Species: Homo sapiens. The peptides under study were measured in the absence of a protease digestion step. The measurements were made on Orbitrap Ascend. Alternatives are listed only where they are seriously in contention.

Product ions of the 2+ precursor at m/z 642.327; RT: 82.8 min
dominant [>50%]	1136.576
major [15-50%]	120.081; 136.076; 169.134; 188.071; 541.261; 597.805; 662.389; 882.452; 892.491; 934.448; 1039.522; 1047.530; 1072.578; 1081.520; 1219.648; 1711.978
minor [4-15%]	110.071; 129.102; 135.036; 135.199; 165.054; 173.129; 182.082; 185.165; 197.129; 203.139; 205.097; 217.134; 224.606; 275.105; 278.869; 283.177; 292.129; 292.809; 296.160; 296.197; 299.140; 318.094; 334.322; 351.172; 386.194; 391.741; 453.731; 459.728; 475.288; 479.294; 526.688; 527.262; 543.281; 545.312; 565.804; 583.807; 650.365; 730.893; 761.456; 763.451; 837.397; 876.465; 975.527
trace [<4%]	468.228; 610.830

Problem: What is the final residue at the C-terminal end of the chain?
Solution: A = alanine.

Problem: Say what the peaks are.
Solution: 203.139 is y2+; 650.365 is y5+; 763.451 is y6+; 892.491 is y7+; 1039.522 is y8+; 1136.576 is y9+; 459.728 is b7++; 1081.520 is b8+; 541.261 is b8++; 597.805 is b9++; 975.527 is y8-CH4SO+; 1072.578 is y9-CH4SO+; 217.134 is a2+; 120.081 is imm F; 136.076 is imm Y

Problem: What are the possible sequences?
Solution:
1) FPM[Oxidation]EIRQYLA [0.99]

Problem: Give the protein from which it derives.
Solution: Signal transducer and activator of transcription 1-alpha/beta (STAT1, P42224), residues 26 to 35.

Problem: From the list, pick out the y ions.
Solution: y2, y5, y6, y7, y8 and y9.